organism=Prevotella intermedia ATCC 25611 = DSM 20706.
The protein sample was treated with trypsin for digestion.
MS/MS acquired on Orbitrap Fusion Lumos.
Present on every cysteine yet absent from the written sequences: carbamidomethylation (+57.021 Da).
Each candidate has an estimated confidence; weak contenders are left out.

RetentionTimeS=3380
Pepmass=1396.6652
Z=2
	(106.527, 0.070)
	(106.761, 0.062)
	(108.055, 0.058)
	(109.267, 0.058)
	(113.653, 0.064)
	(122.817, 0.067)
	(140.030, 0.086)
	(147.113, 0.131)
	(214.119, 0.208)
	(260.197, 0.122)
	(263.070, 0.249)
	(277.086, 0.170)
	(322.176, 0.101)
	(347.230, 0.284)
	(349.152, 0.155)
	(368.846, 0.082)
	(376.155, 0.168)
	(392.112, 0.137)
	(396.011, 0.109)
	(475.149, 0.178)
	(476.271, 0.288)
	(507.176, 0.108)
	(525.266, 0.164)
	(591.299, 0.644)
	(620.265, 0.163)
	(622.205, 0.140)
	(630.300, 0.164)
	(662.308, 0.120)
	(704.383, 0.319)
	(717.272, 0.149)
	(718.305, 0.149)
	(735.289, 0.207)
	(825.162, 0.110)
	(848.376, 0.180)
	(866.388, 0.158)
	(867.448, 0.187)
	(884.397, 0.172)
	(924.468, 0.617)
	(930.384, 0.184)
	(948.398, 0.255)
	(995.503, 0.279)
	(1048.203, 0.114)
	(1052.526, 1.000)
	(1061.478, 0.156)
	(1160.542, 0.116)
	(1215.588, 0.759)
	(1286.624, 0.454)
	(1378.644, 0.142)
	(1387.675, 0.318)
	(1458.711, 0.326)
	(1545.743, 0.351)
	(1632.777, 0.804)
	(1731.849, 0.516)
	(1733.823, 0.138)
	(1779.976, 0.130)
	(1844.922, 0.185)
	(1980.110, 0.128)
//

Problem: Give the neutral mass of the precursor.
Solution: M = (m/z − 1.00728) × 2 = 2791.316 Da.

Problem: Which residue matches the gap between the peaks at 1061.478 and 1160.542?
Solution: A residue mass of 99.068, that of valine (V), matches the observed gap of 99.064.

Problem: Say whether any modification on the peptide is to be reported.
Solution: Yes. The peptide carries the following: oxidation on M6.

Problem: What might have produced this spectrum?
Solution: GGVLDM(+15.99)ETEIVSSATAYGAGYIDESLK - 99%

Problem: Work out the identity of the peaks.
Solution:
m/z 1052.526: y10+
m/z 1632.777: y16+
m/z 1215.588: y11+
m/z 591.299: y5+
m/z 924.468: y8+
m/z 1731.849: y17+
m/z 1286.624: y12+
m/z 1545.743: y15+
m/z 1458.711: y14+
m/z 704.383: y6+
m/z 1387.675: y13+
m/z 476.271: y4+
m/z 347.230: y3+
m/z 995.503: y9+
m/z 948.398: b9+
m/z 263.070: int. DM(+15.99)
m/z 214.119: b3+
m/z 867.448: y7+
m/z 1844.922: y18+
m/z 930.384: b9-H2O+
m/z 884.397: b9-CH4SO+
m/z 277.086: int. M(+15.99)E
m/z 376.155: int. LDM(+15.99)
m/z 525.266: b6-CH4SO+
m/z 1061.478: b10+
m/z 349.152: int. YGAG
m/z 718.305: b7+
m/z 1733.823: b18-CH4SO+
m/z 392.112: int. DM(+15.99)E
m/z 147.113: y1+
m/z 260.197: y2+
m/z 1160.542: b11+
m/z 507.176: int. M(+15.99)ETE

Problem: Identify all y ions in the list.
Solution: y1, y2, y3, y4, y5, y6, y7, y8, y9, y10, y11, y12, y13, y14, y15, y16, y17 and y18.